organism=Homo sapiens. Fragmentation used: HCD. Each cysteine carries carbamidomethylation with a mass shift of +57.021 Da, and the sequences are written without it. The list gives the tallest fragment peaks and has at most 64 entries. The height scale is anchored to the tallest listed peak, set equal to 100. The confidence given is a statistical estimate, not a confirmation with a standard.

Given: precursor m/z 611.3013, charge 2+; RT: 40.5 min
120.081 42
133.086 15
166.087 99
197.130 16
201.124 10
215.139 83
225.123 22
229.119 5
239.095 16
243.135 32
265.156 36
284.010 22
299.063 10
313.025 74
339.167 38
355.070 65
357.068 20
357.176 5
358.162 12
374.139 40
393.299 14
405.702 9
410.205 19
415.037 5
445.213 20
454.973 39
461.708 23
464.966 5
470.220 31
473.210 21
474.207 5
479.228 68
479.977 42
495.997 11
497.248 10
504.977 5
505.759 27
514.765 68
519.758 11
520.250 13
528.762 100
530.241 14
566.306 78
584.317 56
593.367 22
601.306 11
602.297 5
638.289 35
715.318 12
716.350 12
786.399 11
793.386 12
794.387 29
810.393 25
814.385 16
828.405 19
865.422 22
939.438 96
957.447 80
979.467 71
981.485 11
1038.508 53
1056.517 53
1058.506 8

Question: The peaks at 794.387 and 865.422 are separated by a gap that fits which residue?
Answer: The difference is 71.035, which corresponds to alanine (A), residue mass 71.037.

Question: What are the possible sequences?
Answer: ELNARPM[+15.9949]EVF
Chance of being right: 99%

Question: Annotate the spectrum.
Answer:
b9++ 528.762
y1+ 166.087
b8-H2O+ 939.438
a2+ 215.139
b8+ 957.447
b5-H2O+ 566.306
y8+ 979.467
b8++ 479.228
b5+ 584.317
b9-H2O+ 1038.508
b9+ 1056.517
imm F 120.081
PM[+15.9949]E internal 374.139
b3-H2O+ 339.167
y2+ 265.156
y5+ 638.289
b2+ 243.135
b8-H2O++ 470.220
y6+ 794.387
b7-H2O+ 810.393
y7+ 865.422
b2-H2O+ 225.123
PM[+15.9949]EV internal 473.210
b7+ 828.405
b4-H2O+ 410.205
RPM[+15.9949]E internal 530.241
b9-NH3++ 520.250
b9-H2O++ 519.758
EV-CO internal 201.124
b7-H2O++ 405.702
EV internal 229.119
b3+ 357.176
precursor-H2O++ 602.297

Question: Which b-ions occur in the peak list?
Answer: b2, b3, b5, b7, b8 and b9.